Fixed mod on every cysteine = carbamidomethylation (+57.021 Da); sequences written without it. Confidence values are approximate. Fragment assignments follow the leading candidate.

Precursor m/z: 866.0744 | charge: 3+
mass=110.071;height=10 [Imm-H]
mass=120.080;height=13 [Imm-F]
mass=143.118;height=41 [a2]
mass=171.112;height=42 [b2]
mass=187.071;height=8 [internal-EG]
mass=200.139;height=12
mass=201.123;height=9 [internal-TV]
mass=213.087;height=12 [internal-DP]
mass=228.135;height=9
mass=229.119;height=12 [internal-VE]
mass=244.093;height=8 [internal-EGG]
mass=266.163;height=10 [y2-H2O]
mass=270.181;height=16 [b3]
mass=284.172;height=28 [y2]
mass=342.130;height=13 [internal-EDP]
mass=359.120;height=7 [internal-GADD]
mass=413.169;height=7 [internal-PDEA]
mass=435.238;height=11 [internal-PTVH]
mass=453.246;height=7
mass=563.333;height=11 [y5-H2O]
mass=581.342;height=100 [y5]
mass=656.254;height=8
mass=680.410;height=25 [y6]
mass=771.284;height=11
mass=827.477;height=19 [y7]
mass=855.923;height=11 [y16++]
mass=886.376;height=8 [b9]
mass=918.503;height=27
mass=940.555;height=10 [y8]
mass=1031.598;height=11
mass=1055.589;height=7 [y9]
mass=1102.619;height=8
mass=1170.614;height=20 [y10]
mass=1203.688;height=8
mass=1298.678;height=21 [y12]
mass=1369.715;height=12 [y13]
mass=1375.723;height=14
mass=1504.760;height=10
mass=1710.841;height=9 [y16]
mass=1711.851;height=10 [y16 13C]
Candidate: AVVEGGEEDPDEAGADDLFVPTVHK
Confidence: 0.99
PTMs: none; Elemental formula: C112H170N28O43; Precursor error: +1.4 ppm; Intensity explained: 80%; Bond coverage: 12 of 24; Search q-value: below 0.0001; Source protein: PHD-finger domain-containing protein (TGME49_224260, S8EU48); Measured neutral mass: 2595.201 Da

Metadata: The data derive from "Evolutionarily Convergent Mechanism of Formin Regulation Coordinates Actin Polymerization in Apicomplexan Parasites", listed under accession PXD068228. The analysed material came from Toxoplasma gondii ME49. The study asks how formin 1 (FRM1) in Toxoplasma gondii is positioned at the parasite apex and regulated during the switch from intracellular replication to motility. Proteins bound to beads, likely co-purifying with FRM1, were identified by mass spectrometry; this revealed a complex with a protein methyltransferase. Sample conditions: strain: ME49; extract: in-gel tryptic digest. Proteolysis was carried out with trypsin. Instrument | Orbitrap Eclipse.